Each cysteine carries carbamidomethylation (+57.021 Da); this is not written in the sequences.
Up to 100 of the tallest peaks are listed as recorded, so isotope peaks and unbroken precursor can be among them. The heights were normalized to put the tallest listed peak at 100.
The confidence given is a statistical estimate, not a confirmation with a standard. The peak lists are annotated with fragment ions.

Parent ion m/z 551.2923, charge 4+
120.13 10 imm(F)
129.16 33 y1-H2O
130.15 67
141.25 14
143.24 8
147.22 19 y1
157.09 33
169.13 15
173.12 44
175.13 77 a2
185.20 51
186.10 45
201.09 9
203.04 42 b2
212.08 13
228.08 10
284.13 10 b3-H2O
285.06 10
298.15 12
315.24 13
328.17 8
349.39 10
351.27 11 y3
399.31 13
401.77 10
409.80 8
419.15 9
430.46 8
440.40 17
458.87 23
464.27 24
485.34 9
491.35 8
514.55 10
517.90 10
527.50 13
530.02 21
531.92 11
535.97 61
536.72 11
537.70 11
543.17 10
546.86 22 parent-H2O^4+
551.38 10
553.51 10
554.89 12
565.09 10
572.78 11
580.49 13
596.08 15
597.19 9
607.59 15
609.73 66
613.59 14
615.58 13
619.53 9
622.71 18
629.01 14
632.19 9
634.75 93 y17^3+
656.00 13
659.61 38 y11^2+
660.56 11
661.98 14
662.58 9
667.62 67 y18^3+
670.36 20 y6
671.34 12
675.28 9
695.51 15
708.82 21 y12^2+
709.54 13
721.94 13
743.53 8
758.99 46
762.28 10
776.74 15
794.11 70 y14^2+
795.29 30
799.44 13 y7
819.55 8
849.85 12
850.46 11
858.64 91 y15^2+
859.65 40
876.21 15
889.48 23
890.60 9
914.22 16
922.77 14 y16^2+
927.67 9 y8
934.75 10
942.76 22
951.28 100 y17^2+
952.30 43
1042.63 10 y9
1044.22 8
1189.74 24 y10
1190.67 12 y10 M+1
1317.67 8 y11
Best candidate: TTVGQEAVVKFDKEGVYGFK
Chance of being right: 0.99
Modifications: none | Formula: C101H156N24O31 | Error: +1.5 ppm | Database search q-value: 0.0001 | Precursor neutral mass: 2201.140 Da | Order taken from the database: A7-V8, G15-Y17, G18-F19

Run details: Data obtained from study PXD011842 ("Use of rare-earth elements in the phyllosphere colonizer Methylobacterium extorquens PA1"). Sample from Methylorubrum extorquens PA1. Sample details: strain: PA1; material: bacterial cells. The protease used was trypsin. Acquisition details: instrument Orbitrap Fusion, fragmentation HCD. Fragment masses are of low resolution, good to about 0.5 m/z.